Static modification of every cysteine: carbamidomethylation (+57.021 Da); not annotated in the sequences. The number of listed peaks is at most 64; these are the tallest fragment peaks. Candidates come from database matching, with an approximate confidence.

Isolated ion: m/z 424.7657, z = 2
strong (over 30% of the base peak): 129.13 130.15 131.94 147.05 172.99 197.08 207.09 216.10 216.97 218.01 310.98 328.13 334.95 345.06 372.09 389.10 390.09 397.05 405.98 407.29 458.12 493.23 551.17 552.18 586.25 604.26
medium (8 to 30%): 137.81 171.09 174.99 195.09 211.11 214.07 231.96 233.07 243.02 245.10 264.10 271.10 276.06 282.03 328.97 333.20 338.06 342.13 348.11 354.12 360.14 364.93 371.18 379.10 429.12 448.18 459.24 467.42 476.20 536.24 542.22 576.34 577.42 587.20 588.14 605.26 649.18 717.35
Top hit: KFLSQIL - firm
Calculated monoisotopic mass: 847.5167 Da
Mass error: +0.1 ppm
Share of listed intensity explained: 20%
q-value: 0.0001
Identified fragments: b3 at 389.10 | y1 at 131.94 | b5 at 604.26 | b3-NH3 at 372.09 | b3-H2O at 371.18 | b2 at 276.06 | y2 at 245.10 | b5 isotope at 605.26 | b4 at 476.20 | b6 at 717.35

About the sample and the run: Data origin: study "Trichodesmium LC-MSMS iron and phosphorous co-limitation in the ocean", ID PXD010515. organism=Trichodesmium erythraeum IMS101. Experimental condition: strain: IMS101. The digestion used trypsin. Spectrometer: Orbitrap Fusion. Fragments were measured at unit resolution, so match them within 0.5 m/z.